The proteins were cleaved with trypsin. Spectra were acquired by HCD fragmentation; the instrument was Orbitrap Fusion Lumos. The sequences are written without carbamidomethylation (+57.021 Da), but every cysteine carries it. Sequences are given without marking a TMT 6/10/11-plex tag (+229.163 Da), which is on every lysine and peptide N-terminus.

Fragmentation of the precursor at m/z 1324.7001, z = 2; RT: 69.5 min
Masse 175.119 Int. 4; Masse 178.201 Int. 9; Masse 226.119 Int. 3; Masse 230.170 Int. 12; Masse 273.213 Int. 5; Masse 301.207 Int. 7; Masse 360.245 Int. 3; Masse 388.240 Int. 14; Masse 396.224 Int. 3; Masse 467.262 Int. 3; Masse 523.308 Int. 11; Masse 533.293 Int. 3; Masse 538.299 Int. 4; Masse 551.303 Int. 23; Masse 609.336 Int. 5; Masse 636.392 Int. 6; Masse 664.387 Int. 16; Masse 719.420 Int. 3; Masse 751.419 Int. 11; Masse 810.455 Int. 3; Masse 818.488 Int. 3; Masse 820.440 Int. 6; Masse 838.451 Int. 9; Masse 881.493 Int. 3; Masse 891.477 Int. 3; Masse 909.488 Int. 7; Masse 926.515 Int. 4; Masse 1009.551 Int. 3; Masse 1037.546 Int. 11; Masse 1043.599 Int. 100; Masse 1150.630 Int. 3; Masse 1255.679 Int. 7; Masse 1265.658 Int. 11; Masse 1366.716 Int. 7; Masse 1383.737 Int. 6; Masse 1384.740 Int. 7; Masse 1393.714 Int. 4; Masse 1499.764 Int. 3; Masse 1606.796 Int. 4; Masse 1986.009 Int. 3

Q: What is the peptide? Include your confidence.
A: ASYISSAQLDQPDPGAVAAAAIFR
Posterior probability: 0.99
Lower-ranked matches: none

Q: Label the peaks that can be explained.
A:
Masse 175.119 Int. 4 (y1); Masse 178.201 Int. 9 (?); Masse 226.119 Int. 3 (QP internal); Masse 230.170 Int. 12 (tag ion); Masse 273.213 Int. 5 (a1); Masse 301.207 Int. 7 (b1); Masse 360.245 Int. 3 (a2); Masse 388.240 Int. 14 (b2); Masse 396.224 Int. 3 (PGAVA internal); Masse 467.262 Int. 3 (PGAVAA internal); Masse 523.308 Int. 11 (a3); Masse 533.293 Int. 3 (b3-H2O); Masse 538.299 Int. 4 (?); Masse 551.303 Int. 23 (b3); Masse 609.336 Int. 5 (?); Masse 636.392 Int. 6 (a4); Masse 664.387 Int. 16 (b4); Masse 719.420 Int. 3 (y7); Masse 751.419 Int. 11 (b5); Masse 810.455 Int. 3 (a6); Masse 818.488 Int. 3 (y8); Masse 820.440 Int. 6 (b6-H2O); Masse 838.451 Int. 9 (b6); Masse 881.493 Int. 3 (a7); Masse 891.477 Int. 3 (b7-H2O); Masse 909.488 Int. 7 (b7); Masse 926.515 Int. 4 (?); Masse 1009.551 Int. 3 (a8); Masse 1037.546 Int. 11 (b8); Masse 1043.599 Int. 100 (y11); Masse 1150.630 Int. 3 (b9); Masse 1255.679 Int. 7 (y13); Masse 1265.658 Int. 11 (b10); Masse 1366.716 Int. 7 (y14-NH3); Masse 1383.737 Int. 6 (y14); Masse 1384.740 Int. 7 (y14 isotope); Masse 1393.714 Int. 4 (b11); Masse 1499.764 Int. 3 (?); Masse 1606.796 Int. 4 (?); Masse 1986.009 Int. 3 (?)